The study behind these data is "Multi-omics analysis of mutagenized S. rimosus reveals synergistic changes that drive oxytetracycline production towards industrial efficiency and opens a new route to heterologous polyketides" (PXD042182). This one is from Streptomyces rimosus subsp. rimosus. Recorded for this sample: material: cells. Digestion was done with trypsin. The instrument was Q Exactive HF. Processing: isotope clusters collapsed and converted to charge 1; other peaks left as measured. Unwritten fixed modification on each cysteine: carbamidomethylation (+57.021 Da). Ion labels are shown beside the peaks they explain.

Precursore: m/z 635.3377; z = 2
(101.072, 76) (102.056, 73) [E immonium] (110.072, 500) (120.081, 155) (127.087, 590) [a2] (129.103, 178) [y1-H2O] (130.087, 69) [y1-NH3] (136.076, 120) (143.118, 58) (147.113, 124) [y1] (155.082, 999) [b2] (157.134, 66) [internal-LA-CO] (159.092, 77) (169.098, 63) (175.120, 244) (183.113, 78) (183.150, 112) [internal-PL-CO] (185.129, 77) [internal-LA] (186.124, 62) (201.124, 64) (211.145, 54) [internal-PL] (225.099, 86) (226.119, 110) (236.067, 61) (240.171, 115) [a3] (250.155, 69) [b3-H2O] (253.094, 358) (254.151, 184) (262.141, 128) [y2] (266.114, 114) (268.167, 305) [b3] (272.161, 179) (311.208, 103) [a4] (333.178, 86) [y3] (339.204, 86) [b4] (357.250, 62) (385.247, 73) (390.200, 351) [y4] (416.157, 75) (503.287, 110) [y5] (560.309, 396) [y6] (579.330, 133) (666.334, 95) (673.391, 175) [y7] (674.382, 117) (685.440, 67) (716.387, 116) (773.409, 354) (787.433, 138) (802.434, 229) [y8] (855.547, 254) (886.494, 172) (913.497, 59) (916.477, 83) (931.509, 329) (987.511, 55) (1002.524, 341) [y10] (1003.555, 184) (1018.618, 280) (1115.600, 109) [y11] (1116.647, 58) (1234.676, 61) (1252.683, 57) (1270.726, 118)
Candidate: GPLAEELGIGADK [almost certain]
Modified residues: none | Monoisotopic mass: 1268.6612 Da | Precursor mass error: -0.3 ppm | Bonds covered: 11 of 12 | Protein match: CDP-glycerol:poly(Glycerophosphate) glycerophosphotransferase (tagF1, A0ABY3Z5T2) | Protein positions: 764-776 | Taxon: Streptomyces rimosus | Precursor neutral mass: 1268.661 Da